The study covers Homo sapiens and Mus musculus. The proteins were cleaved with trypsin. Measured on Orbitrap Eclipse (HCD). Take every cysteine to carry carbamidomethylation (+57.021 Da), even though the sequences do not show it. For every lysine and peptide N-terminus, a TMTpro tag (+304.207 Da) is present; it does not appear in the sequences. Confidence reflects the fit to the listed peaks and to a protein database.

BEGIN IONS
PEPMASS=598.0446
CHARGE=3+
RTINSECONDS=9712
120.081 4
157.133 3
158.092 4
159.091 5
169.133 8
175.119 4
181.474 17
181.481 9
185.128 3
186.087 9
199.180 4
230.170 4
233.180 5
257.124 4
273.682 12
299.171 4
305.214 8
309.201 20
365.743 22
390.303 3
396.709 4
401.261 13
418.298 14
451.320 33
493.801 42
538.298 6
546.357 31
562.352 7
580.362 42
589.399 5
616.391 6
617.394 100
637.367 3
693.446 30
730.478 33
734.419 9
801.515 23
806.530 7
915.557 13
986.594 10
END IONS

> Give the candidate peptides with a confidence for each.
LQALANALLEK
Conf.: confident, 99%
Alternative assignments: none found

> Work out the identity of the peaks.
y1 at 451.32, y2 at 580.36, y3 at 693.45, y4 at 806.53, b1 at 418.30, b2 at 546.36, b3 at 617.39, b4 at 730.48, b5 at 801.52, b6 at 915.56, b7 at 986.59, y2-H2O at 562.35, a1 at 390.30, a3 at 589.40, internal AL-CO at 157.13, internal AN-CO at 158.09, internal AL at 185.13, internal AN at 186.09, internal ANA at 257.12, internal LAN at 299.17, whole tag at 305.21

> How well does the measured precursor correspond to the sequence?
Expected m/z 598.0444; deviation +0.3 ppm.

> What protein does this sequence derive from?
Mitochondrial inner membrane m-AAA protease component paraplegin (SPG7, Q9UQ90, Homo sapiens), residues 725 to 735 (other genes whose proteins hold it: 1).

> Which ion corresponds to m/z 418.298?
The ion observed at m/z 418.298 is b1. It represents the first residue (L), charge 1+.

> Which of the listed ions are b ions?
b1, b2, b3, b4, b5, b6 and b7.